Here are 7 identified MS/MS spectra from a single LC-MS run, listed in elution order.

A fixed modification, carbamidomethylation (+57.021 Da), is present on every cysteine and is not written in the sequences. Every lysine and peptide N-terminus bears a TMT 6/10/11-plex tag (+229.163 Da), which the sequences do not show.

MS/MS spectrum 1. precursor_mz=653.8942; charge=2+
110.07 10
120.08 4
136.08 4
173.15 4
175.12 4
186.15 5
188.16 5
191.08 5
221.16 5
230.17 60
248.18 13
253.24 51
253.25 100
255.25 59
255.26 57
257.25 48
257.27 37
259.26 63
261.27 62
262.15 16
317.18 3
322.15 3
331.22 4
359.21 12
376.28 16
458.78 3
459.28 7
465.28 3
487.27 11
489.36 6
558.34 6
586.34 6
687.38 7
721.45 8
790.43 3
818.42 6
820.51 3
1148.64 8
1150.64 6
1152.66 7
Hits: {"EQVTMLK": "good, 90%"}
Annotation:
110.07 10 unknown
120.08 4 unknown
136.08 4 unknown
173.15 4 unknown
175.12 4 unknown
186.15 5 unknown
188.16 5 unknown
191.08 5 unknown
221.16 5 unknown
230.17 60 tag ion
248.18 13 unknown
253.24 51 unknown
253.25 100 unknown
255.25 59 unknown
255.26 57 unknown
257.25 48 unknown
257.27 37 unknown
259.26 63 unknown
261.27 62 unknown
262.15 16 unknown
317.18 3 unknown
322.15 3 unknown
331.22 4 a1
359.21 12 b1
376.28 16 y1
458.78 3 unknown
459.28 7 a2
465.28 3 unknown
487.27 11 b2
489.36 6 y2
558.34 6 a3
586.34 6 b3
687.38 7 b4
721.45 8 y4
790.43 3 unknown
818.42 6 b5
820.51 3 y5
1148.64 8 unknown
1150.64 6 unknown
1152.66 7 unknown

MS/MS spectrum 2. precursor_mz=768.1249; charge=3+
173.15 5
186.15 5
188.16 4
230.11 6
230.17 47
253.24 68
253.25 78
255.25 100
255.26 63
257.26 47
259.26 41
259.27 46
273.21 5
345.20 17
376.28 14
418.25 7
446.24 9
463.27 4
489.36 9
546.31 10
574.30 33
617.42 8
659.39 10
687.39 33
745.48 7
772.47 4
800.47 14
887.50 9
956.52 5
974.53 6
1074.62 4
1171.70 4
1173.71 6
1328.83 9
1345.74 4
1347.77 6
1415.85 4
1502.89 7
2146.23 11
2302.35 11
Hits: {"DTQLISSPEKQQLK": "firm, 99%"}
Annotation:
173.15 5 unknown
186.15 5 unknown
188.16 4 unknown
230.11 6 unknown
230.17 47 tag ion
253.24 68 unknown
253.25 78 unknown
255.25 100 unknown
255.26 63 unknown
257.26 47 unknown
259.26 41 unknown
259.27 46 unknown
273.21 5 unknown
345.20 17 b1
376.28 14 y1
418.25 7 a2
446.24 9 b2
463.27 4 unknown
489.36 9 y2
546.31 10 a3
574.30 33 b3
617.42 8 y3
659.39 10 a4
687.39 33 b4
745.48 7 y4
772.47 4 a5
800.47 14 b5
887.50 9 b6
956.52 5 b7-H2O
974.53 6 b7
1074.62 4 unknown
1171.70 4 unknown
1173.71 6 unknown
1328.83 9 y7
1345.74 4 unknown
1347.77 6 unknown
1415.85 4 unknown
1502.89 7 y9
2146.23 11 unknown
2302.35 11 precursor

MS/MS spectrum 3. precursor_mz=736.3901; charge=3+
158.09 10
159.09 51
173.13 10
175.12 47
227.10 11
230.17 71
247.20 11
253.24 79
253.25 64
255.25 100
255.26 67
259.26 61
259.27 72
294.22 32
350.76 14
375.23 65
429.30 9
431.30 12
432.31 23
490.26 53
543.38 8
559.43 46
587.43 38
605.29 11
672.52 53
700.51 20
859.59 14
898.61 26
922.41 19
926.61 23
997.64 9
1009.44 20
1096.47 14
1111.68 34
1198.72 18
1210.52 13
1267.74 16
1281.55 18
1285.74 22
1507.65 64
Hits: {"KIPEANSSWMDDSIR": "firm, 99%"}
Annotation:
158.09 10 y1-NH3
159.09 51 immonium W
173.13 10 unknown
175.12 47 y1
227.10 11 internal PE
230.17 71 tag ion
247.20 11 unknown
253.24 79 unknown
253.25 64 unknown
255.25 100 unknown
255.26 67 unknown
259.26 61 unknown
259.27 72 unknown
294.22 32 b1++
350.76 14 b2++
375.23 65 y3
429.30 9 unknown
431.30 12 unknown
432.31 23 unknown
490.26 53 y4
543.38 8 unknown
559.43 46 a1
587.43 38 b1
605.29 11 y5
672.52 53 a2
700.51 20 b2
859.59 14 unknown
898.61 26 a4
922.41 19 y7
926.61 23 b4
997.64 9 b5
1009.44 20 y8
1096.47 14 y9
1111.68 34 unknown
1198.72 18 b7
1210.52 13 y10
1267.74 16 b8-H2O
1281.55 18 y11
1285.74 22 unknown
1507.65 64 y13

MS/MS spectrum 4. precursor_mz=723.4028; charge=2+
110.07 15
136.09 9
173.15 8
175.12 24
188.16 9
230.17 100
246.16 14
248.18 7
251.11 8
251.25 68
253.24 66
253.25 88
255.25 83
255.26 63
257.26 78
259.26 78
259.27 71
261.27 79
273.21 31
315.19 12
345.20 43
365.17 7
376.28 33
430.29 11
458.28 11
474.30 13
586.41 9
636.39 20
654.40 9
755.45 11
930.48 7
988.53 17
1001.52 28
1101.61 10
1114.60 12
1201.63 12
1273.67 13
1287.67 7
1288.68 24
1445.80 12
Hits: {"DLPVTMVTGQR": "good, 90%"}
Annotation:
110.07 15 unknown
136.09 9 unknown
173.15 8 unknown
175.12 24 y1
188.16 9 unknown
230.17 100 tag ion
246.16 14 unknown
248.18 7 unknown
251.11 8 unknown
251.25 68 unknown
253.24 66 unknown
253.25 88 unknown
255.25 83 unknown
255.26 63 unknown
257.26 78 unknown
259.26 78 unknown
259.27 71 unknown
261.27 79 unknown
273.21 31 unknown
315.19 12 unknown
345.20 43 b1
365.17 7 unknown
376.28 33 unknown
430.29 11 a2
458.28 11 b2
474.30 13 unknown
586.41 9 unknown
636.39 20 b4-H2O
654.40 9 b4
755.45 11 b5
930.48 7 unknown
988.53 17 y9
1001.52 28 unknown
1101.61 10 y10
1114.60 12 unknown
1201.63 12 unknown
1273.67 13 unknown
1287.67 7 unknown
1288.68 24 unknown
1445.80 12 precursor

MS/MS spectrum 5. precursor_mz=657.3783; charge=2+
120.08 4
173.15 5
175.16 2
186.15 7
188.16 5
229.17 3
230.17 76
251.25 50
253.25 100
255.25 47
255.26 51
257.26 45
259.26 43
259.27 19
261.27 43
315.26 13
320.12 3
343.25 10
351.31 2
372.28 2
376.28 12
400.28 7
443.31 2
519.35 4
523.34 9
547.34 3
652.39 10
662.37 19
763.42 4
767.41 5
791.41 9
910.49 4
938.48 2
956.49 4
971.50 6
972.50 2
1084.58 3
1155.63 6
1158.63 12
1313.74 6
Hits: {"LGFDEFK": "firm, 99%"}
Annotation:
120.08 4 immonium F
173.15 5 unknown
175.16 2 unknown
186.15 7 unknown
188.16 5 unknown
229.17 3 unknown
230.17 76 tag ion
251.25 50 unknown
253.25 100 unknown
255.25 47 unknown
255.26 51 unknown
257.26 45 unknown
259.26 43 unknown
259.27 19 unknown
261.27 43 unknown
315.26 13 a1
320.12 3 unknown
343.25 10 b1
351.31 2 unknown
372.28 2 a2
376.28 12 y1
400.28 7 b2
443.31 2 unknown
519.35 4 a3
523.34 9 y2
547.34 3 b3
652.39 10 y3
662.37 19 b4
763.42 4 a5
767.41 5 y4
791.41 9 b5
910.49 4 a6
938.48 2 b6
956.49 4 unknown
971.50 6 y6
972.50 2 unknown
1084.58 3 unknown
1155.63 6 unknown
1158.63 12 unknown
1313.74 6 precursor

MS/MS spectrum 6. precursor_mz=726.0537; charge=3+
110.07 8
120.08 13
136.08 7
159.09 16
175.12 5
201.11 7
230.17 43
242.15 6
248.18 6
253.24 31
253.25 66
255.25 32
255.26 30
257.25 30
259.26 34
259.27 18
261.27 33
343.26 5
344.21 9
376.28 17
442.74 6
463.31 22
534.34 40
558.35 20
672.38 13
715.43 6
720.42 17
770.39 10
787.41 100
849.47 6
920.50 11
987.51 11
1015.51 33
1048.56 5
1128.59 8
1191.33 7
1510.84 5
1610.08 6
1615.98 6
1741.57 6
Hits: {"NTINDPMIQAEWASK": "firm, 99%"}
Annotation:
110.07 8 unknown
120.08 13 unknown
136.08 7 unknown
159.09 16 immonium W
175.12 5 unknown
201.11 7 unknown
230.17 43 tag ion
242.15 6 internal IQ
248.18 6 unknown
253.24 31 unknown
253.25 66 unknown
255.25 32 unknown
255.26 30 unknown
257.25 30 unknown
259.26 34 unknown
259.27 18 unknown
261.27 33 unknown
343.26 5 unknown
344.21 9 b1
376.28 17 y1
442.74 6 unknown
463.31 22 y2
534.34 40 y3
558.35 20 b3
672.38 13 b4
715.43 6 unknown
720.42 17 y4
770.39 10 b5-NH3
787.41 100 b5
849.47 6 y5
920.50 11 y6
987.51 11 a7
1015.51 33 b7
1048.56 5 y7
1128.59 8 b8
1191.33 7 unknown
1510.84 5 unknown
1610.08 6 unknown
1615.98 6 unknown
1741.57 6 unknown

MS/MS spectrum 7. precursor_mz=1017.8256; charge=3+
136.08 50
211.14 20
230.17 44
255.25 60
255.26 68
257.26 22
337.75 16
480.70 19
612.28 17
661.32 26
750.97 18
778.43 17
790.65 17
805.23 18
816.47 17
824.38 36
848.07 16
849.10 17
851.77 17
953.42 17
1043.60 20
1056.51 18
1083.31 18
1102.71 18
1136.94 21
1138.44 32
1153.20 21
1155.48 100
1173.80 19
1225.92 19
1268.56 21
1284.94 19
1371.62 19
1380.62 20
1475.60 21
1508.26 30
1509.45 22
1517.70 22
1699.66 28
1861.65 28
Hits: {"EMNGYESDLYEPLLDQFWDTK": "good, 90%"}
Annotation:
136.08 50 immonium Y
211.14 20 unknown
230.17 44 tag ion
255.25 60 unknown
255.26 68 unknown
257.26 22 unknown
337.75 16 unknown
480.70 19 unknown
612.28 17 unknown
661.32 26 b4
750.97 18 unknown
778.43 17 y4
790.65 17 unknown
805.23 18 unknown
816.47 17 unknown
824.38 36 b5
848.07 16 unknown
849.10 17 unknown
851.77 17 unknown
953.42 17 b6
1043.60 20 unknown
1056.51 18 unknown
1083.31 18 unknown
1102.71 18 unknown
1136.94 21 unknown
1138.44 32 b8-NH3
1153.20 21 unknown
1155.48 100 b8
1173.80 19 unknown
1225.92 19 unknown
1268.56 21 b9
1284.94 19 unknown
1371.62 19 unknown
1380.62 20 unknown
1475.60 21 unknown
1508.26 30 unknown
1509.45 22 unknown
1517.70 22 unknown
1699.66 28 unknown
1861.65 28 unknown

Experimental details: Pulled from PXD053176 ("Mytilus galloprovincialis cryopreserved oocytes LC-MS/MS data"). Sample: Mytilus galloprovincialis. Experimental condition: material: oocytes; multiplexed conditions: seawater control, DMSO 1.5 M, ethylene glycol 1.5 M, each cryoprotectant with flash freezing or monitored slow freezing; fraction: 5. The enzyme used for digestion was trypsin. The instrument in this experiment was LTQ Orbitrap Elite.